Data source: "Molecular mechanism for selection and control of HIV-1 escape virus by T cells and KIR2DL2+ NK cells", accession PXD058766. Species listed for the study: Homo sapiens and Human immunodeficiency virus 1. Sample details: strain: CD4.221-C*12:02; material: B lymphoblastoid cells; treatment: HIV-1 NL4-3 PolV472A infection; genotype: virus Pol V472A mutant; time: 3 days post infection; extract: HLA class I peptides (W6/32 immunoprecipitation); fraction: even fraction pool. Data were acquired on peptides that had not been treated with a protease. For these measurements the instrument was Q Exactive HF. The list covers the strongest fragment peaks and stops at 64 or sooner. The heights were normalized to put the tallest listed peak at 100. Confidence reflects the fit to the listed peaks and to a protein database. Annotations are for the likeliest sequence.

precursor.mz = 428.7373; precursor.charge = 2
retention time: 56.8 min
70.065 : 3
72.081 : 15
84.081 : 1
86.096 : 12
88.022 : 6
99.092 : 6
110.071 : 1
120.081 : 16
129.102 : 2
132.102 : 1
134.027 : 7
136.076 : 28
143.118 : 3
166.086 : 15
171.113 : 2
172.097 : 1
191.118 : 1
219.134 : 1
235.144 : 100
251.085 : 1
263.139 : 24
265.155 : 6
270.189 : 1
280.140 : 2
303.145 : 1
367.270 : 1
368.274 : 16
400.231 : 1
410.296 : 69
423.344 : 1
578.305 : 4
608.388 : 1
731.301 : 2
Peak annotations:
120.081	Imm-F
166.086	y1
86.096	Imm-L/I
578.305	b7
280.140	b3
110.071	Imm-H
Call: AAHLGGALF, highly likely
Mods: none; Molecular formula: C40H61N11O10; Mass error: -0.3 ppm; Intensity explained: 14%; Stretches of unproven order: A1-H3, L4-A7